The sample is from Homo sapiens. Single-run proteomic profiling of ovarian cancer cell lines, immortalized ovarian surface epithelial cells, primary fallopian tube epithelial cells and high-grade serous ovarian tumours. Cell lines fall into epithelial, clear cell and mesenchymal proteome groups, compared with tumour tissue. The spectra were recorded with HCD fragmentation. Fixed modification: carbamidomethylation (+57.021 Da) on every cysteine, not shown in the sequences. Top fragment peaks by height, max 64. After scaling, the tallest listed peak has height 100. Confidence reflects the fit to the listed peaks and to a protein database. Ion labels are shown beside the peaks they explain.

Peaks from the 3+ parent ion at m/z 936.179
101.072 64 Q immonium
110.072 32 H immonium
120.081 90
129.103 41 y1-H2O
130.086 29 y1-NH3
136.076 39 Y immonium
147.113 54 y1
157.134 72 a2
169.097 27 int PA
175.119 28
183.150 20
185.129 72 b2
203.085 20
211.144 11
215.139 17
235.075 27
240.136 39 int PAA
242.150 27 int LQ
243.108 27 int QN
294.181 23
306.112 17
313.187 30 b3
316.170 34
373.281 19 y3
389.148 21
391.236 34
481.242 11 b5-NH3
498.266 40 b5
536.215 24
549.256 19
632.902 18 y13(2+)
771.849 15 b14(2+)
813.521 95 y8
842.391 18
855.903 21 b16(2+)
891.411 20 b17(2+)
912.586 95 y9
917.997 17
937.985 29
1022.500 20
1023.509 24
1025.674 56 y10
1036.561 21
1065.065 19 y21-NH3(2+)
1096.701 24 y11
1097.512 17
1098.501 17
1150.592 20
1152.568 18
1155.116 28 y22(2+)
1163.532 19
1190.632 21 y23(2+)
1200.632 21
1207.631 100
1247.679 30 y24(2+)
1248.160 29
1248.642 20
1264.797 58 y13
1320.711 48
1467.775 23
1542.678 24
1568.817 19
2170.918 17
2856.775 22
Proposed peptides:
#1 ALQNAYQAIHSGQCPAAIVGGINVLLK (0.90)
Modified residues: only the fixed ones | Formula: C124H204N36O36S | Monoisotopic mass: 2805.4960 Da | Source protein: Fatty acid synthase (FASN, P49327) | Measured neutral mass: 2805.515 Da